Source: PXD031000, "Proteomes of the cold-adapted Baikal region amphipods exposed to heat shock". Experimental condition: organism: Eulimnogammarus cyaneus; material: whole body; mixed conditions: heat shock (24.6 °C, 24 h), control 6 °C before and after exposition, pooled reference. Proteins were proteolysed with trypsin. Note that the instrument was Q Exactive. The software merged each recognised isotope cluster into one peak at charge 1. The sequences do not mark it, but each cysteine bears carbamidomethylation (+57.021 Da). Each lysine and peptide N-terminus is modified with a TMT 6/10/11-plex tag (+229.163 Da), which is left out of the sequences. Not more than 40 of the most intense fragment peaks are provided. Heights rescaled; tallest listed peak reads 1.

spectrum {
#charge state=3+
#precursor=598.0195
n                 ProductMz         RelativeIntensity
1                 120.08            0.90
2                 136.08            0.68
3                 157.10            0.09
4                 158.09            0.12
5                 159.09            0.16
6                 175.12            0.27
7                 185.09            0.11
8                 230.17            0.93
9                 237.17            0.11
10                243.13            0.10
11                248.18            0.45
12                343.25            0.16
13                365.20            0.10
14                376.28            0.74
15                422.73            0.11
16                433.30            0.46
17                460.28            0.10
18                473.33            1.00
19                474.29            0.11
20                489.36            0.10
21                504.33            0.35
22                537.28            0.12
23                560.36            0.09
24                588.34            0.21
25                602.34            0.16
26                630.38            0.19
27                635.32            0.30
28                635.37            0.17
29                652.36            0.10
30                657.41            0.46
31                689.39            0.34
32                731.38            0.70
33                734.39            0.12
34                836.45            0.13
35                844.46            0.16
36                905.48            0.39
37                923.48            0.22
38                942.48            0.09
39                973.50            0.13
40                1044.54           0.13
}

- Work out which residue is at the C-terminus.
  Lysine (K).

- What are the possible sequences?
  IMNTFSVIPSPK
Certainty: 99%

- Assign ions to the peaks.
  120.08 is F immonium, 157.10 is int(PS-CO), 185.09 is int(PS), 230.17 is intact tag, 237.17 is y2++, 343.25 is b1, 376.28 is y1, 473.33 is y2, 474.29 is b2, 560.36 is y3, 588.34 is b3, 657.41 is y4, 689.39 is b4, 836.45 is b5, 905.48 is b6-H2O, 923.48 is b6

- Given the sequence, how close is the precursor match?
  The computed m/z is 598.0196; the error is therefore -0.2 ppm.